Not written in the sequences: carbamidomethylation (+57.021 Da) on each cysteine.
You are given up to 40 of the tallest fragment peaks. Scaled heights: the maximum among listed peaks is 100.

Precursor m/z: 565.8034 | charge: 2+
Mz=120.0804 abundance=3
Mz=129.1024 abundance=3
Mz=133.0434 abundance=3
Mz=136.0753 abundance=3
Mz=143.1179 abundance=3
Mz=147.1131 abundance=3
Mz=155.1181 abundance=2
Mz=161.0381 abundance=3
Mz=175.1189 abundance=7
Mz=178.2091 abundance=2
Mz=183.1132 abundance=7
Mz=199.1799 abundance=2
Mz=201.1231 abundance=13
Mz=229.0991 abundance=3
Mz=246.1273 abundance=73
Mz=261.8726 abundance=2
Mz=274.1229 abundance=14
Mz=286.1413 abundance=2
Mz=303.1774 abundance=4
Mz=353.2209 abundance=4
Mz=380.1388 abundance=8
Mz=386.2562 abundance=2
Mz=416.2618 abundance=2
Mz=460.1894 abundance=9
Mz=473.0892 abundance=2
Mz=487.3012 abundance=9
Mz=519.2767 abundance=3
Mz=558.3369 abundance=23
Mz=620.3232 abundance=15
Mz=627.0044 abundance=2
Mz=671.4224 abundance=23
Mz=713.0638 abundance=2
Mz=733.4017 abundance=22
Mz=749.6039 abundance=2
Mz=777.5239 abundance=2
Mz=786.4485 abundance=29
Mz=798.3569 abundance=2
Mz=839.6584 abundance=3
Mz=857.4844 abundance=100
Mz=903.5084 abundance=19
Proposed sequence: CIADLAAIAGR (very strong)
Mods: only the fixed ones; Calculated monoisotopic mass: 1129.5914 Da; Error: +0.8 ppm; Explained intensity: 68%; Protein: ATP synthase subunit b (LOC113502221, A0A7E5WGH6); Observed mass: 1129.592 Da; Residues whose order the peaks leave open: C1-I2, A9-G10
Fragment ions:
- 857.4844: y9
- 246.1273: a2
- 786.4485: y8
- 558.3369: y6
- 671.4224: y7
- 274.1229: b2
- 460.1894: b4
- 487.3012: y5
- 175.1189: y1
- 303.1774: y3
- 133.0434: a1
- 416.2618: y4

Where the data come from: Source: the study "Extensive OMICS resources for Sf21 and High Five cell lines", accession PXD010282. Species listed for the study: Spodoptera frugiperda and Trichoplusia ni. Conditions of this sample: strain: High Five; material: cells; extract: tryptic peptides, high pH reversed-phase prefractionated; method: MaxQuant Andromeda peak list, HCD FTMS. Proteins were digested with trypsin. These are deconvoluted peaks, so an ion of higher charge, the precursor included, can appear at its 1+ m/z.